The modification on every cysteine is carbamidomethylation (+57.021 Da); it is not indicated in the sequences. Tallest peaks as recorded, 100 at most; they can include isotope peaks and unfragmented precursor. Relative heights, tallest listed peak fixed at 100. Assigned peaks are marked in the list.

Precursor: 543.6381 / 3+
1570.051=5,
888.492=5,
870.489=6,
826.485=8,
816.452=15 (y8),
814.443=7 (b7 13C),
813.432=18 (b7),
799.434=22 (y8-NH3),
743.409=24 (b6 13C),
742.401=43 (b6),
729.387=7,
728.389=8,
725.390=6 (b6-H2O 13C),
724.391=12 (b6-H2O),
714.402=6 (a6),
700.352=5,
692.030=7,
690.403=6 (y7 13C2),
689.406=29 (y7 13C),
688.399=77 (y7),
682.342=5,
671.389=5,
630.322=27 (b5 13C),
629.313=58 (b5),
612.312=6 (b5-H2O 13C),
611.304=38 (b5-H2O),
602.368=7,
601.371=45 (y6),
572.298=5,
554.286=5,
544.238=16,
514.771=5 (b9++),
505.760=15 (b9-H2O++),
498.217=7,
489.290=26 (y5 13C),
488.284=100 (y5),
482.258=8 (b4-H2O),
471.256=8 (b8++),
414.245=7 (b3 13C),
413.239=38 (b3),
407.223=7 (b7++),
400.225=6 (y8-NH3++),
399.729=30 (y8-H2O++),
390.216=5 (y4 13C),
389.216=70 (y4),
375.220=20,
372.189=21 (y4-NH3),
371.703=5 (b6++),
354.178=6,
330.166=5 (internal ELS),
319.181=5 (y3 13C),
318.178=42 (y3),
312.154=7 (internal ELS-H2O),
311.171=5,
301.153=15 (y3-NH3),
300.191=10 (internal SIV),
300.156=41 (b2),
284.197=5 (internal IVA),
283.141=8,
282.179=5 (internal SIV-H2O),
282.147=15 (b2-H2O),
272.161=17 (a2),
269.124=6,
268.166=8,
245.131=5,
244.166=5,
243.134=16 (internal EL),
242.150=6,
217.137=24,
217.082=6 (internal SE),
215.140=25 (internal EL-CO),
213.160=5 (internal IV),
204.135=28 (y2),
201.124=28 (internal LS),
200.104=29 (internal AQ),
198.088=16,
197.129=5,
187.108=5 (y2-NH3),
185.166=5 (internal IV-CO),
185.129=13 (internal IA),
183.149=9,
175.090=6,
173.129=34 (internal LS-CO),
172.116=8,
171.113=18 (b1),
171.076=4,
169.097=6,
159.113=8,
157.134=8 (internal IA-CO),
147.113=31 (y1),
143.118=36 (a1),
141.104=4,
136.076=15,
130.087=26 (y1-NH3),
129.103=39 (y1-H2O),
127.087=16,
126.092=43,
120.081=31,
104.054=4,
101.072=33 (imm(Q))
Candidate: [+42.0106]-KELSEIAQSIVANGK (almost certain)
Mods: acetylation on the N-terminus; Chemical formula: C70H121N19O25; Monoisotopic mass: 1627.8781 Da; Precursor mass error: +8.8 ppm; Explained intensity: 79%; Protein's organism: Homo sapiens; Measured neutral mass: 1627.892 Da

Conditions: The sample under study is from Homo sapiens. Sample conditions: method: Q Exactive, LC-MS/MS. Protease for the digest: trypsin. Precursor fragmentation: HCD.